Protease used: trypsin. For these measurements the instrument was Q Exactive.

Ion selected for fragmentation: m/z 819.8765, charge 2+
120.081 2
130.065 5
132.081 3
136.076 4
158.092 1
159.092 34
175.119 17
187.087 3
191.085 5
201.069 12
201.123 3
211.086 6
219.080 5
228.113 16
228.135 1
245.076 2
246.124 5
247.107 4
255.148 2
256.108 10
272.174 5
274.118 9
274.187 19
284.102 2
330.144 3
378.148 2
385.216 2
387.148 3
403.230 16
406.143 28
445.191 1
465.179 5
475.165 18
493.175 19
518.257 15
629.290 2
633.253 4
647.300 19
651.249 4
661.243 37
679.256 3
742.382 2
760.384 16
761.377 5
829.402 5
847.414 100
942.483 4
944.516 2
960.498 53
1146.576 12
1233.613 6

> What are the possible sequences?
[-17.0265]-QYMSWISLEDEVR
Assignment confidence: 99%

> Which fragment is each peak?
- y_7, 847.414
- y_8, 960.498
- b_5-18, 661.243
- Imm-W, 159.092
- b_3, 406.143
- y_2, 274.187
- b_4, 493.175
- y_5, 647.300
- b_4-18, 475.165
- y_1, 175.119
- y_3, 403.230
- y_6, 760.384
- y_4, 518.257
- y_9, 1146.576
- int MS-18, 201.069
- int SW-18, 256.108
- int SW, 274.118
- y_10, 1233.613
- int SW-28, 246.124
- int MS, 219.080
- int MS-28, 191.085
- a_4, 465.179
- y_6 13C, 761.377
- y_7-18, 829.402
- a_5, 651.249
- y_8-18, 942.483
- Imm-Y, 136.076
- a_2, 247.107
- b_5, 679.256
- int IS, 201.123
- y_3-18, 385.216
- a_3, 378.148
- y_5-18, 629.290
- int ED, 245.076
- int SLED, 445.191
- y_1-17, 158.092

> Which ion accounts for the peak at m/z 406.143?
That's b_3 at m/z 406.143, in other words the first 3 residues (QYM), charge 1+.

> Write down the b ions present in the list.
b3, b4 and b5.